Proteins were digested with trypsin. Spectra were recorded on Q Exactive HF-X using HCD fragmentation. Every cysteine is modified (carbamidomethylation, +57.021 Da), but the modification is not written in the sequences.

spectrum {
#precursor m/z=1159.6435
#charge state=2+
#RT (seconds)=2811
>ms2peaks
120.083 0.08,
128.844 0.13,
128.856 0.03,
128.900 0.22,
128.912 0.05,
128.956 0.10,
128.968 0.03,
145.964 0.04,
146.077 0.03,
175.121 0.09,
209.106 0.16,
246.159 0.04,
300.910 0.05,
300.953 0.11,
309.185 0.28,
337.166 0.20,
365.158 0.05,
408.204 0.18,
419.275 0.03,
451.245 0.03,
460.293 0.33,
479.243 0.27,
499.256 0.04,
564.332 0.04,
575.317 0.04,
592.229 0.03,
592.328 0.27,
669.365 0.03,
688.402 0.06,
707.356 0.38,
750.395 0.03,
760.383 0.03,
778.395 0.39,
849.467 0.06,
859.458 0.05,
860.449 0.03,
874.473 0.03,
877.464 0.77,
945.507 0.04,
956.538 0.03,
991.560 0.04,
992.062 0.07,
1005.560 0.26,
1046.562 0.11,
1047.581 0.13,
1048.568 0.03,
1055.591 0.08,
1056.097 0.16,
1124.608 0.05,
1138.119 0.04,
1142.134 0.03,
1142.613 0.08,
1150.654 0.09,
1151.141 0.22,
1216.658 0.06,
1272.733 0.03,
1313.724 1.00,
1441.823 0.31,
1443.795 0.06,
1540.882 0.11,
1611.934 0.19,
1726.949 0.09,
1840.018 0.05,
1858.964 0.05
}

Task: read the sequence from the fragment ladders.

Precursor (2+) at m/z 1159.6435: neutral mass 2317.272 Da.

y-ion ladder, read starting at the C-terminus, from H2O plus a proton (19.018):
y1 175.121: +156.103 = R
y2 246.159: +71.038 = A
y4 460.293: +214.134 = a gap (could be L/I + T, in either order)
y5 575.317: +115.024 = D
y6 688.402: +113.085 = L/I
y ion 874.473: +186.071 = a gap (could be W, or A + D, or E + G, in either order)
y ion 945.507: +71.034 = A
y ion 1046.562: +101.055 = T
y ion 1216.658: +170.096 = a gap (could be A + V, or G + L/I, in either order)
y ion 1313.724: +97.066 = P
y ion 1441.823: +128.099 = K
y ion 1540.882: +99.059 = V
y ion 1611.934: +71.052 = A
y ion 1726.949: +115.015 = D
Whole peptide (MH+) minus the last y ion: 591.33 = a gap of unknown composition

We read the b series from the N-terminus, starting from a proton (1.007):
b2 209.106: +208.099 = a gap (could be A + H, in either order)
b3 337.166: +128.060 = Q
b4 408.204: +71.038 = A
b5 479.243: +71.039 = A
b6 592.328: +113.085 = L/I
b7 707.356: +115.028 = D
b8 778.395: +71.039 = A
b9 877.464: +99.069 = V
b10 1005.560: +128.096 = K
b ion 1272.733: +267.173 = a gap of unknown composition

These steps get as far as <208.099>QAALDAVKP<170.096>TA<186.071>LD<214.134>AR, leaving the gaps open. Mass does not tell L from I, so L stands for either.

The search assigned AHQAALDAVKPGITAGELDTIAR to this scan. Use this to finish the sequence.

Gap 208.099 -> AH (208.096)
Gap 170.096 -> GI (170.106)
Gap 186.071 -> GE (186.064)
Gap 214.134 -> TI (214.132)
Total: 2317.239 Da calculated, 2317.272 Da from the precursor.

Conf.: very strong
What each peak is: 1313.724 (y13), 877.464 (b9), 778.395 (b8), 707.356 (b7), 460.293 (y4), 1441.823 (y14), 479.243 (b5), 592.328 (b6), 1005.560 (b10), 337.166 (b3), 1611.934 (y16), 408.204 (b4), 1056.097 (y21^2 13C), 209.106 (b2), 1046.562 (y10), 1540.882 (y15), 1726.949 (y17), 175.121 (y1), 1142.613 (b12-17), 1055.591 (y21^2), 992.062 (y20^2 13C), 849.467 (a9), 688.402 (y6), 1216.658 (y12), 859.458 (b9-18), 945.507 (y9), 575.317 (y5), 246.159 (y2), 564.332 (a6), 991.560 (y20^2), 750.395 (a8), 874.473 (y8), 1272.733 (b13), 760.383 (b8-18), 451.245 (a5)